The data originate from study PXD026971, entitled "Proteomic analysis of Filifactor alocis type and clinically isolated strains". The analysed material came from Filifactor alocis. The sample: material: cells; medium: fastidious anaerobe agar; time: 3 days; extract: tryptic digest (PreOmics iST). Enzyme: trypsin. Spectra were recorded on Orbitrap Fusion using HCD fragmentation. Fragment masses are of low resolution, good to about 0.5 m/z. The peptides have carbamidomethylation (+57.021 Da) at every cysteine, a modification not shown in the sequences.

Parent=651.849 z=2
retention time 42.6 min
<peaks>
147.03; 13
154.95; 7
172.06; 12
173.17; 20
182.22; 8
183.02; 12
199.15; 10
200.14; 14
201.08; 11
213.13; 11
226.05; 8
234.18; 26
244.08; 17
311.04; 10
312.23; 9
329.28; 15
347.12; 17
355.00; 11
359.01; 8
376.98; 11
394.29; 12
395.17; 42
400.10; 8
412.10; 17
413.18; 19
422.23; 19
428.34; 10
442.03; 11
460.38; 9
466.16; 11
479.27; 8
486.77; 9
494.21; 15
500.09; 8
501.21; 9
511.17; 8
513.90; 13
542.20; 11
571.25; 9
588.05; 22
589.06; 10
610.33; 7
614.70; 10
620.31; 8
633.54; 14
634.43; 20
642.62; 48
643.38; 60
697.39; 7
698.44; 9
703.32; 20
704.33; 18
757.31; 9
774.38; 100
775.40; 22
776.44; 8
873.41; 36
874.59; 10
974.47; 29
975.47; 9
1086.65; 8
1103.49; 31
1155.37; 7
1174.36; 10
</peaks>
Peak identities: {"y1 +K": 147.03, "y2 +S": 234.18, "y3 +I": 347.12, "y4 +I": 460.38, "y6 +DQ": 703.32, "y7 +A": 774.38, "y8 +V": 873.41, "y9 +T": 974.47, "y10 +E": 1103.49, "b2 +QA": 200.14, "y5-17": 571.25, "y7-17": 757.31, "b2-17": 183.02, "b3-18": 311.04, "b4-18": 412.10, "b4-17": 413.18, "b5-18": 511.17, "b7-18": 697.39, "a2": 172.06, "a5": 501.21, "prec-18^2": 642.62, "y7 13C": 775.40, "y8 13C": 874.59, "y9 13C": 975.47}
Candidate: QAETVADQIISK, probability 99%
Modifications: none | Molecular formula: C55H95N15O21 | Calculated mass: 1301.6827 Da | Explained intensity: 48% | Cleavages seen: 9 of 11 | Protein's organism: Filifactor alocis